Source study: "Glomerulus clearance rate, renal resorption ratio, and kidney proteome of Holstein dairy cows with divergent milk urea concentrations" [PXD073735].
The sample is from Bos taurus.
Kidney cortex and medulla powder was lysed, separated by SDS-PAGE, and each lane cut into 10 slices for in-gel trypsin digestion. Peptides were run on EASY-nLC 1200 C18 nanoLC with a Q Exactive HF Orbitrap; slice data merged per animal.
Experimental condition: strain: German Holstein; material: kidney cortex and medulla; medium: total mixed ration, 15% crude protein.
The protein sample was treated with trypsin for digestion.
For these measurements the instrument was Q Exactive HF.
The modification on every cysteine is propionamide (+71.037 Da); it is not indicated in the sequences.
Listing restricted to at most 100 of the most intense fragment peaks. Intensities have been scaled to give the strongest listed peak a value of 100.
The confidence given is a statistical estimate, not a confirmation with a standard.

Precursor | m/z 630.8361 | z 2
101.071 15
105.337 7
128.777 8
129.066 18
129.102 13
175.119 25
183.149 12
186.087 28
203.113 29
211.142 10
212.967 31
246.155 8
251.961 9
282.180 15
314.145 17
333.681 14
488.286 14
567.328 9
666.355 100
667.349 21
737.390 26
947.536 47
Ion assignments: 175.119 is y1 | 246.155 is y2 | 666.355 is y6 | 333.681 is y6(2+) | 737.390 is y7 | 947.536 is y9 | 129.066 is b2 | 186.087 is b3 | 314.145 is b4 | 101.071 is a2 | 183.149 is PL-28 internal | 211.142 is PL internal | 282.180 is PLA internal
Hits: {"AGGQPLAPPPEAR": "99%"}
Mods: none
Formula: C55H89N17O17
Calculated mass: 1259.6622 Da
Bonds covered: 7 of 12
From protein: NADH:ubiquinone oxidoreductase subunit V3 (NDUFV3, A0A3Q1N7L1)
Stretches of unproven order: A1-G2, P5-L6, P8-E11